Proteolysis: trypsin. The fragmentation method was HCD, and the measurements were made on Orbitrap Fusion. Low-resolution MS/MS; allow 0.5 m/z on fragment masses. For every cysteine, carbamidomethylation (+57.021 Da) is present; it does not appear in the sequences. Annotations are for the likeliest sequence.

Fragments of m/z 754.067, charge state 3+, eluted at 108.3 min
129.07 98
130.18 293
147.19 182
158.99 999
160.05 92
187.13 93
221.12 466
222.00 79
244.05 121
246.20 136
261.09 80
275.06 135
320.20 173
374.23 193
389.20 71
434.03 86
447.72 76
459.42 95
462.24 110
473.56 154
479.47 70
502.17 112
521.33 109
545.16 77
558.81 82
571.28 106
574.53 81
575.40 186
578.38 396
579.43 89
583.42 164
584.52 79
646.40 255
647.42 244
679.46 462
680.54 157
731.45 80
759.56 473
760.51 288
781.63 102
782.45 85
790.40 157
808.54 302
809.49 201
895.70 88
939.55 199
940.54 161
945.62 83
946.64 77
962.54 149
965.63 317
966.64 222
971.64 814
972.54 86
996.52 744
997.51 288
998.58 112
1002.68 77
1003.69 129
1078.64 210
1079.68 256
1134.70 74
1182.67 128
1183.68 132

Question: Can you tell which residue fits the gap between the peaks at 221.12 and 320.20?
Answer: Here the gap is 99.08, a match for valine (V) with its residue mass of 99.07.

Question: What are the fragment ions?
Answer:
- y(1), 147.19
- y(2), 246.20
- y(4), 374.23
- y(5), 521.33
- y(6), 578.38
- y(7), 679.46
- y(8), 808.54
- y(9), 939.55
- y(10), 996.52
- y(11), 1182.67
- b(2), 221.12
- b(3), 320.20
- b(6), 571.28
- b(9)^2, 447.72
- b(10), 965.63
- b(11), 1078.64
- y(1)-NH3, 130.18
- y(8)-H2O, 790.40
- y(14)-H2O^2, 731.45
- a(4), 389.20
- immonium W, 158.99
- y(6) isotope, 579.43
- y(7) isotope, 680.54
- y(8) isotope, 809.49
- b(10) isotope, 966.64
- y(10) isotope, 997.51

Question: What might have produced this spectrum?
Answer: YGVPPGPLLAIWGMETGFGAVK
Reliability: near certain, 99%

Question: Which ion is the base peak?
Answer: The peak at m/z 158.99 is the ion immonium W, which here means the immonium ion of tryptophan.

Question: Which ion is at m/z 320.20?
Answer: What appears at m/z 320.20 is b(3), namely the first 3 residues (YGV), charge 1+.

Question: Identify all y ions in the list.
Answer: y1, y2, y4, y5, y6, y7, y8, y9, y10 and y11.